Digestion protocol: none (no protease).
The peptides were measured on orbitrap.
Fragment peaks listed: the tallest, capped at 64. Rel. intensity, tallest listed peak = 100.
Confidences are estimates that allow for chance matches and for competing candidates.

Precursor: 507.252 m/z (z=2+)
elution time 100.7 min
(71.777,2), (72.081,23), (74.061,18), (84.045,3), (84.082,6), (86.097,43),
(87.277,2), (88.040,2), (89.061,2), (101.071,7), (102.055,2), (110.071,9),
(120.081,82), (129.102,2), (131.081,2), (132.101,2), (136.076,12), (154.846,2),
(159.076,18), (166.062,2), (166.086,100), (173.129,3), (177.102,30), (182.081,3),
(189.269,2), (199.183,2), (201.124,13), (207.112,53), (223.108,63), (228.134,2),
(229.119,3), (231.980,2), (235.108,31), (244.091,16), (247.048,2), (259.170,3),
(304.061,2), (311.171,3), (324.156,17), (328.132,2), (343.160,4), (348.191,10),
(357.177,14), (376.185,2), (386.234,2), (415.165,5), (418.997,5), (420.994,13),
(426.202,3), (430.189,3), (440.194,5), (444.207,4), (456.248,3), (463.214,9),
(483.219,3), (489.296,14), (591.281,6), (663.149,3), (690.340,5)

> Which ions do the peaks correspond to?
166.086 is y1, 223.108 is y2, 324.156 is y3, 235.108 is b2, 348.191 is b3, 463.214 is b4, 591.281 is b5, 690.340 is b6, 207.112 is a2, 131.081 is TG-CO internal, 159.076 is TG internal, 173.129 is VT-CO internal, 201.124 is VT internal, 228.134 is QV internal, 229.119 is LD internal, 244.091 is DQ internal, 343.160 is DQV internal, 357.177 is LDQ internal, 376.185 is FLD internal, 444.207 is DQVT internal, 456.248 is LDQV internal, 72.081 is V immonium, 74.061 is T immonium, 84.045 is Q-NH3 immonium, 86.097 is L/I immonium, 88.040 is D immonium, 101.071 is Q immonium, 120.081 is F immonium

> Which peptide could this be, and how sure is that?
* SFLDQVTGF, probability 0.99